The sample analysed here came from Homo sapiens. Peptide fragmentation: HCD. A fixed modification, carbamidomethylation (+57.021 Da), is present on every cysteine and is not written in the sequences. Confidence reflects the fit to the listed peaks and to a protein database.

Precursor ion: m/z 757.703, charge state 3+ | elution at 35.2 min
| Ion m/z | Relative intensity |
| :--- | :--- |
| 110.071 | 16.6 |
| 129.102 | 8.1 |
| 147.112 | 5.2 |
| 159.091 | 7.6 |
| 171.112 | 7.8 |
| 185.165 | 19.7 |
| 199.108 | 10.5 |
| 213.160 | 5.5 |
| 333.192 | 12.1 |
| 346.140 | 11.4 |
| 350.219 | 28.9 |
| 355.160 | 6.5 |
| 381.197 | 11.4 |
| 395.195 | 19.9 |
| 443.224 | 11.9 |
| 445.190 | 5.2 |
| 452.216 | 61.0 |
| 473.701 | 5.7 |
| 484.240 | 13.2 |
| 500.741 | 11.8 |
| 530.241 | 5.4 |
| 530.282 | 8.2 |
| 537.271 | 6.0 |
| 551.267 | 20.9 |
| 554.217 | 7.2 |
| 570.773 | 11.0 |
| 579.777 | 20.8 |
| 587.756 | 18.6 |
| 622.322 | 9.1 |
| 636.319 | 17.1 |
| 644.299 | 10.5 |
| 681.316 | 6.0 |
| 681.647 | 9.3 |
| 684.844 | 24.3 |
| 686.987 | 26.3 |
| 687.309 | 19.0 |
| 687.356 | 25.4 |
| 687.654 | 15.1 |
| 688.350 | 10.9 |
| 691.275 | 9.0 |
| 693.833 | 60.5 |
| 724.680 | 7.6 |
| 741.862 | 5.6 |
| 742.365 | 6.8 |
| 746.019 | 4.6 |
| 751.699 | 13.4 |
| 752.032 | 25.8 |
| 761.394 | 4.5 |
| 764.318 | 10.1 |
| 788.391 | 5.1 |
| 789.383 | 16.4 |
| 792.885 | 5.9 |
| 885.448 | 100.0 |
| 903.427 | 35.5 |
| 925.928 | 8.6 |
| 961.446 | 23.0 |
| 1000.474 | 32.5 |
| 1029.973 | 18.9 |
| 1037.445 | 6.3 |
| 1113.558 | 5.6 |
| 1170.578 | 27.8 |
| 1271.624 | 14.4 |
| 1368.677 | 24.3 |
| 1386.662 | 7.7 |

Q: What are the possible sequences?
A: VLHACAHNPTGIDPTPEQWK
Reliability: 99%
Competing matches: -

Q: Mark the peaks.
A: 110.071 = imm. H, 129.102 = y1-H2O, 147.112 = y1, 159.091 = imm. W, 171.112 = internal-GI, 185.165 = a2, 199.108 = internal-PT, 213.160 = b2, 333.192 = y2, 350.219 = b3, 355.160 = internal-PEQ, 395.195 = b7++, 443.224 = y7++, 452.216 = b8++, 484.240 = internal-PTGID, 500.741 = b9++, 551.267 = b10++, 570.773 = b11-H2O++, 579.777 = b11++, 636.319 = b12++, 684.844 = y12++, 686.987 = y18+++, 693.833 = b13++, 724.680 = y19+++, 741.862 = y13++, 742.365 = b14++, 751.699 = precursor-H2O+++, 752.032 = precursor-NH3+++, 788.391 = y6, 789.383 = b7, 792.885 = b15++, 885.448 = y7, 903.427 = b8, 925.928 = y16++, 961.446 = y17++, 1000.474 = b9, 1029.973 = y18++, 1113.558 = y9, 1170.578 = y10, 1271.624 = b12, 1368.677 = y12, 1386.662 = b13